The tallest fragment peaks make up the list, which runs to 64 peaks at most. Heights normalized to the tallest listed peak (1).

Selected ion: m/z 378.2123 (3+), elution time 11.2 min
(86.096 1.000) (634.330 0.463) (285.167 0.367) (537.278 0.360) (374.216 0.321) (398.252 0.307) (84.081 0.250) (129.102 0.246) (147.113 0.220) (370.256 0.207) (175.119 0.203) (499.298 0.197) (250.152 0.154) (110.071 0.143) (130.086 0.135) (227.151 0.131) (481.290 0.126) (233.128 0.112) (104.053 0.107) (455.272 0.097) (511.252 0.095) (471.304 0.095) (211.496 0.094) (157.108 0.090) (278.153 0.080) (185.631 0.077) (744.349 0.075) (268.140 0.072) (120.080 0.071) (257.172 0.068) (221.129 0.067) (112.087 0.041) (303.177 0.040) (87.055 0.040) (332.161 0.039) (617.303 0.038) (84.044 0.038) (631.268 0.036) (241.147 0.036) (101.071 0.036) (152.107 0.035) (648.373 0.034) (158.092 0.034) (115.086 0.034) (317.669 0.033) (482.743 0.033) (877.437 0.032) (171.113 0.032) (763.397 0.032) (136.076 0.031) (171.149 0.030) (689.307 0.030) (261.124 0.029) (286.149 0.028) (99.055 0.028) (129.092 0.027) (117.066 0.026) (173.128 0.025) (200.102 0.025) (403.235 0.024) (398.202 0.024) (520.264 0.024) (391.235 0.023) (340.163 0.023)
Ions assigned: 175.119 y1, 303.177 y2, 374.216 y3, 537.278 y4, 634.330 y5, 317.669 y5(2+), 285.167 b2, 398.252 b3, 499.298 b4, 250.152 b4(2+), 157.108 y1-H2O, 158.092 y1-NH3, 286.149 y2-NH3, 617.303 y5-NH3, 268.140 b2-NH3, 481.290 b4-H2O, 241.147 b4-H2O(2+), 257.172 a2, 370.256 a3, 471.304 a4, 200.102 int. AQ, 233.128 int. PY-CO, 261.124 int. PY, 332.161 int. PYA, 84.044 Imm-Q-NH3, 86.096 Imm-L/I, 101.071 Imm-Q, 112.087 Imm-R-NH3, 136.076 Imm-Y
Top candidate: RQLTPYAQR (firm)
Modified residues: none
Formula: C49H81N17O14
Monoisotopic mass: 1131.6149 Da
Cleavages seen: 7 of 8
From protein: Apolipoprotein A-IV (APOA4, P06727)
Position in protein: 155-163
Organism: Homo sapiens
Measured neutral mass: 1131.615 Da
Order not shown by the fragments: R1-Q2

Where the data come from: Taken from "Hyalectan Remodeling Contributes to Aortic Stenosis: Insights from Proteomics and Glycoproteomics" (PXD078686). The sample derives from Homo sapiens. Enzyme: trypsin. The instrument in this experiment was Q Exactive HF; ions were fragmented by HCD.